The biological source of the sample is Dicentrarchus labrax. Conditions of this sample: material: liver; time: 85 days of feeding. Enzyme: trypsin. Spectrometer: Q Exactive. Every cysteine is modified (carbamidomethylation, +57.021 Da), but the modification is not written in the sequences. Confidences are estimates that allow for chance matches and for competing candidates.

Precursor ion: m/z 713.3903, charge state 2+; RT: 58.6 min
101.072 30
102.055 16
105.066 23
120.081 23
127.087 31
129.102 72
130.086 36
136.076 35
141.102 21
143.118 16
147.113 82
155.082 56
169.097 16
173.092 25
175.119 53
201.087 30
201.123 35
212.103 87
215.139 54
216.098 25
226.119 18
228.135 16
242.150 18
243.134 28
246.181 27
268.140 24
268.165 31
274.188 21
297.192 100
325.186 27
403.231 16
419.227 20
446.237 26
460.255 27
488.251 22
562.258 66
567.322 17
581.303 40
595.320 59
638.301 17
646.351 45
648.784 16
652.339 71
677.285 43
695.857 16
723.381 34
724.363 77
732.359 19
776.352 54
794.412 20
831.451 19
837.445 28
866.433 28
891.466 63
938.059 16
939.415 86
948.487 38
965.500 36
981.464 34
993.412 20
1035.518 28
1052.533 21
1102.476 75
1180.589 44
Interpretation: [Gln->pyro-Glu]-QREVVELQSQVK
Confidence: very high
Modified residues: cyclisation to pyroglutamate on the N-terminus | Elemental formula: C61H104N18O21 | Error: +2.6 ppm | Matched intensity: 29% | Cleavages seen: 8 of 11 | Precursor neutral mass: 1424.766 Da | Order taken from the database: Q1-R2, E3-V5
Matched peaks:
101.072 30 immonium Q
102.055 16 immonium E
105.066 23 ?
120.081 23 ?
127.087 31 ?
129.102 72 y1-H2O
130.086 36 y1-NH3
136.076 35 ?
141.102 21 ?
143.118 16 ?
147.113 82 y1
155.082 56 ?
169.097 16 ?
173.092 25 ?
175.119 53 ?
201.087 30 ?
201.123 35 ?
212.103 87 ?
215.139 54 ?
216.098 25 ?
226.119 18 ?
228.135 16 ?
242.150 18 ?
243.134 28 ?
246.181 27 y2
268.140 24 b2
268.165 31 ?
274.188 21 ?
297.192 100 ?
325.186 27 ?
403.231 16 ?
419.227 20 b7 2+
446.237 26 ?
460.255 27 ?
488.251 22 ?
562.258 66 ?
567.322 17 a5
581.303 40 ?
595.320 59 b5
638.301 17 ?
646.351 45 ?
648.784 16 ?
652.339 71 ?
677.285 43 ?
695.857 16 ?
723.381 34 ?
724.363 77 b6
732.359 19 ?
776.352 54 ?
794.412 20 ?
831.451 19 y7
837.445 28 b7
866.433 28 ?
891.466 63 ?
938.059 16 ?
939.415 86 ?
948.487 38 b8-NH3
965.500 36 b8
981.464 34 ?
993.412 20 ?
1035.518 28 b9-NH3
1052.533 21 b9
1102.476 75 ?
1180.589 44 b10
Probable second peptide in the scan: GPGLYYVDSEGNR, charge 2, m/z 713.83; its peaks: b2 155.082, y1 175.119, b3 212.103, b4 325.186, b5 488.251, y5 562.258, y6 677.285, y7 776.352, y8 939.415, y9 1102.476